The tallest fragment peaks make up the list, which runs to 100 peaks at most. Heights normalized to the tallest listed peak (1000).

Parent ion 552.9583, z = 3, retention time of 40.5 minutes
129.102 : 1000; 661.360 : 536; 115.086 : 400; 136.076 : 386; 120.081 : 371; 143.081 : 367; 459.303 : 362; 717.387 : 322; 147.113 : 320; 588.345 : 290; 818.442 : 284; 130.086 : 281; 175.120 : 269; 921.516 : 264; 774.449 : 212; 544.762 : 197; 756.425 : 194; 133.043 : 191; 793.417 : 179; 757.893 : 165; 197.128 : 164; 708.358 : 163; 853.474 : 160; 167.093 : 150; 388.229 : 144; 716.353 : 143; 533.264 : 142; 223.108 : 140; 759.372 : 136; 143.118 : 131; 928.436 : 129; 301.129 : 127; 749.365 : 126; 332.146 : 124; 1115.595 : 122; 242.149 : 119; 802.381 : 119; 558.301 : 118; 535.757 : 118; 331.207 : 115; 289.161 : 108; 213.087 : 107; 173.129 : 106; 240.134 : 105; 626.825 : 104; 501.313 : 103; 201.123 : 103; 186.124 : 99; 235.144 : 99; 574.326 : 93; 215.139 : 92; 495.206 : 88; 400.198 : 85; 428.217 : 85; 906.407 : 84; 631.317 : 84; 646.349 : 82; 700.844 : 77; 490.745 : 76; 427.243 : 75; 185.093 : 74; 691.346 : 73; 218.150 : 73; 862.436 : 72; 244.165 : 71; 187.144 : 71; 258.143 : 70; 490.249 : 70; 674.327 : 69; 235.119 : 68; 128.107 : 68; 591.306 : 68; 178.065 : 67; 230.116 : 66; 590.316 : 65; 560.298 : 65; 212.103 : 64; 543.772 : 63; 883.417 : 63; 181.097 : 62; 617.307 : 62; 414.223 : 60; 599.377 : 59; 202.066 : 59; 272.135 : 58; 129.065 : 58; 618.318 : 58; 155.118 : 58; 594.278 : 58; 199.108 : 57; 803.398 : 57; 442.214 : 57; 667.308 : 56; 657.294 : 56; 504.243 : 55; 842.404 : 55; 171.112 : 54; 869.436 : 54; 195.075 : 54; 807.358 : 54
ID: AAVYHH(cam)FISDGVRK
Estimated confidence: 0.90
Modifications: carbamidomethylation on H6; Formula: C75H113N23O20; Calculated mass: 1655.8532 Da; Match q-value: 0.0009; Protein match: Complement C3 (C3, P01024); Residues: 914-927; Observed mass: 1655.853 Da; Stretches of unproven order: G11-R13
Ion assignments: 129.102 -> y1-H2O; 661.360 -> y6; 115.086 -> a2; 136.076 -> Imm-Y; 120.081 -> Imm-F; 143.081 -> b2; 459.303 -> y4; 147.113 -> y1; 130.086 -> y1-NH3; 921.516 -> y8; 774.449 -> y7; 756.425 -> y7-H2O; 793.417 -> y13++; 757.893 -> y12++; 708.358 -> y11++; 533.264 -> b9-H2O++; 1115.595 -> y9; 242.149 -> b3; 558.301 -> y9++; 626.825 -> y10++; 574.326 -> y5; 495.206 -> YHH(cam) internal; 400.198 -> VYH internal; 883.417 -> b7; 618.318 -> y10-NH3++; 594.278 -> VYHH(cam) internal; 442.214 -> b7++

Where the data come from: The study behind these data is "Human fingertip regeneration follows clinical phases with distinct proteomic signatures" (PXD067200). This one is from Homo sapiens. Recorded for this sample: material: wound fluid; clinical group: fingertip amputation wound; treatment: silicone finger cap. Peptides were produced with trypsin as the protease. The mass spectrometer was Q Exactive HF.